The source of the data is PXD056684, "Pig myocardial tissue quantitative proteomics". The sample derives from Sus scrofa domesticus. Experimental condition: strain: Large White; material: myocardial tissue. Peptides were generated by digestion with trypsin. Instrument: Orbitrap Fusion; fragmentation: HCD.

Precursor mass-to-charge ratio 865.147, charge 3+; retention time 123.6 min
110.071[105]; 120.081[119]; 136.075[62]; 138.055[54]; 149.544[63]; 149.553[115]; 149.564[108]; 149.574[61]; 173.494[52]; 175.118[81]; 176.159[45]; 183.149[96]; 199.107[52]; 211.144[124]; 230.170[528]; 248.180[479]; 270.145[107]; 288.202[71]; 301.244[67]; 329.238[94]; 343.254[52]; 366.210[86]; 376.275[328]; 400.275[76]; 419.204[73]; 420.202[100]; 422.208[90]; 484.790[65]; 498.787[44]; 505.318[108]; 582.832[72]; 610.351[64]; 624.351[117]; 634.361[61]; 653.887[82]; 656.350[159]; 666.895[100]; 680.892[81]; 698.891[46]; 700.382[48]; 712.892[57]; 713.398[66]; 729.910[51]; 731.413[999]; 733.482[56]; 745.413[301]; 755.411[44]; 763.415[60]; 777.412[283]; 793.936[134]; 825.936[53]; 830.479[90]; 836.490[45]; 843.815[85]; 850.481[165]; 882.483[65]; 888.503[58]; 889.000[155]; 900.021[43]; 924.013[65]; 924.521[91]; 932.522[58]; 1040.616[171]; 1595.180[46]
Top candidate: (tmt)-LAARPEEAPM(ox)IEPLVPEEK(tmt)
Certainty: 0.99
Formula: C110[13C]8H195N25[15N]2O35S | Calculated monoisotopic mass: 2592.4239 Da | Cleavages seen: 12 of 18 | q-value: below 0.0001 | Neutral mass: 2592.419 Da | Order not shown by the fragments: A2-E7, A8-P9
Fragment ions: 230.17: tag ion, 343.25: b1, 366.21: y4++, 376.28: y1, 498.79: b7++, 505.32: y2, 582.83: b9++, 634.36: y3, 656.35: b10++, 712.89: b11++, 713.40: y4-H2O, 731.41: y4, 755.41: y11-NH3++, 777.41: b12++, 825.94: b13++, 830.48: y5, 843.82: precursor-CH4SO+++, 882.48: b14++, 1040.62: y7